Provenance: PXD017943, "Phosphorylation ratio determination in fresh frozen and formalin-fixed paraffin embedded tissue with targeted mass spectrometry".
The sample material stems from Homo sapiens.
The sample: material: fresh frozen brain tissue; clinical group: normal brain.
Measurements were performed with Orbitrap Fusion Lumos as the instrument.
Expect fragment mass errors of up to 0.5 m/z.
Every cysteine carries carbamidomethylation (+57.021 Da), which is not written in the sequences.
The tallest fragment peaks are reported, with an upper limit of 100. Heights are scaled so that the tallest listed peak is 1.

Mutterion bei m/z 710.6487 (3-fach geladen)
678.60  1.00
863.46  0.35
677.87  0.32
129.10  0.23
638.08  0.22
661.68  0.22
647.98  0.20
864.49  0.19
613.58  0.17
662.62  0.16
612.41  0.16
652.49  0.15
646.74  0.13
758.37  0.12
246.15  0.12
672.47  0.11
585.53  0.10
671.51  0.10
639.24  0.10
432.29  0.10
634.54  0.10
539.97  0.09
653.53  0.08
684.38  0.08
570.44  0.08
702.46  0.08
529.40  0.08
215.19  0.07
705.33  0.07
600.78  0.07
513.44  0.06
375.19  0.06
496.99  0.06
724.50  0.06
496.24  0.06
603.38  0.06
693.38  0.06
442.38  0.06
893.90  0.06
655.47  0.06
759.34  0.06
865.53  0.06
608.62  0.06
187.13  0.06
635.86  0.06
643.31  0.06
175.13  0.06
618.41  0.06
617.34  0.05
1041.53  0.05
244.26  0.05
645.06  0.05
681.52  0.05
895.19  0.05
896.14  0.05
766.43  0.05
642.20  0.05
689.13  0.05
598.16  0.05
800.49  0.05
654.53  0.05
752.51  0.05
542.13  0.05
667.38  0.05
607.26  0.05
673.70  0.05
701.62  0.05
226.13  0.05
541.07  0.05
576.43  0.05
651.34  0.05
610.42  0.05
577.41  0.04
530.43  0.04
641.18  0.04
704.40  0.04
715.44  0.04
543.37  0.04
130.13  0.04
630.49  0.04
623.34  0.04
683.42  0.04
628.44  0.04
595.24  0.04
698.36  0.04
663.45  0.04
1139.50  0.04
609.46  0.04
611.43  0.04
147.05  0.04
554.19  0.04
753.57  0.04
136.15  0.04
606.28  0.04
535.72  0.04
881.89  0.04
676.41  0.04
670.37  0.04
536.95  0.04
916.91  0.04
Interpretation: KREDCS(+79.97)PADKPYIDEAR
Conf.: near certain
Mods: phosphorylation on S6
Elemental formula: C85H137N26O34PS
Bonds covered: 9 of 16
Measured neutral mass: 2128.924 Da
Residues whose order the peaks leave open: K1-D4, C5-S6, P7-D9, I13-D14
Fragment assignments:
| m/z | ion |
|---|---|
| 136.15 | imm. Y |
| 175.13 | y1 |
| 246.15 | y2 |
| 375.19 | y3 |
| 432.29 | y7²⁺ |
| 529.40 | b4 |
| 570.44 | b9²⁺ |
| 585.53 | b10-H3PO4²⁺ |
| 603.38 | y5 |
| 634.54 | b10²⁺ |
| 638.08 | y11²⁺ |
| 672.47 | y12-H3PO4²⁺ or b5-NH3 |
| 677.87 | parent-H3PO4³⁺ |
| 715.44 | b12-H3PO4²⁺ |
| 758.37 | b6-H3PO4 |
| 759.34 | b6-H3PO4 M+1 |
| 766.43 | y6 |
| 863.46 | y7 |
| 864.49 | y7 M+1 |
| 893.90 | b15-H3PO4²⁺ |
| 1041.53 | b9-H3PO4 |
| 1139.50 | b9 |